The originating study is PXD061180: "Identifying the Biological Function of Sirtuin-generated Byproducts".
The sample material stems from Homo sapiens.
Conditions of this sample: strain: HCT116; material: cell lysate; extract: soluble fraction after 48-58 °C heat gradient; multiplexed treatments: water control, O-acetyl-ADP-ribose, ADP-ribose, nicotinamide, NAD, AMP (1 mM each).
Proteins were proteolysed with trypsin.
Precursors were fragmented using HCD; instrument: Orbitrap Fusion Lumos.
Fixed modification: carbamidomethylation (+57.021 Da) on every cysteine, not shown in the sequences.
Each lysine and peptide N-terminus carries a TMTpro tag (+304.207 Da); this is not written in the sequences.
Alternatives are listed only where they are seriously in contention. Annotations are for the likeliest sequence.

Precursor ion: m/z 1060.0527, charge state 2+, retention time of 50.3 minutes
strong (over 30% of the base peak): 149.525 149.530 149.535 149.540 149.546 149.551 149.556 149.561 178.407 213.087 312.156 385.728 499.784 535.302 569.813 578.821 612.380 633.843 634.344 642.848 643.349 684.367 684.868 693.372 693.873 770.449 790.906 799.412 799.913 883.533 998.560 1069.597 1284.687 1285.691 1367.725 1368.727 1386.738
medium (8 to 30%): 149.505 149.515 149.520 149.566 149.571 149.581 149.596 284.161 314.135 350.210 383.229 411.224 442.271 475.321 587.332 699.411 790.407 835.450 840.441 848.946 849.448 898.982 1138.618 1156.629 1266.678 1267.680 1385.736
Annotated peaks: 475.321 -> b_2 +GI, 612.380 -> b_3 +H, 699.411 -> b_4 +S, 770.449 -> b_5 +A, 883.533 -> b_6 +I, 998.560 -> b_7 +D, 1069.597 -> b_8 +A, 1156.629 -> b_9 +S, 578.821 -> b_9^2, 1284.687 -> b_10 +Q, 642.848 -> b_10^2, 1385.736 -> b_11 +T, 693.372 -> b_11^2, 799.412 -> b_13^2 +PD, 848.946 -> b_14^2 +V, 1138.618 -> b_9-H2O, 569.813 -> b_9-H2O^2, 1266.678 -> b_10-H2O, 633.843 -> b_10-H2O^2, 1367.725 -> b_11-H2O, 684.367 -> b_11-H2O^2, 790.407 -> b_13-H2O^2, 790.906 -> b_13-NH3^2, 840.441 -> b_14-NH3^2, 213.087 -> int(PD), 312.156 -> int(PDV), 314.135 -> int(TPD), 411.224 -> int(PDVV), 634.344 -> b_10-H2O^2+i, 643.349 -> b_10^2+i, 684.868 -> b_11-H2O^2+i, 693.873 -> b_11^2+i, 849.448 -> b_14^2+i, 1267.680 -> b_10-H2O+i, 1285.691 -> b_10+i, 1368.727 -> b_11-H2O+i, 1386.738 -> b_11+i
Top hit: GIHSAIDASQTPDVVFAS (secure)
Monoisotopic mass: 2118.0918 Da; Precursor mass error: -0.4 ppm; Bonds covered: 12 of 17; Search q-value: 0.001; Protein match: Adenylate kinase 2, mitochondrial (AK2, P54819); Position in protein: 205-222; Species: Homo sapiens; Observed mass: 2118.091 Da; Residues whose order the peaks leave open: G1-I2, P12-D13, V15-S18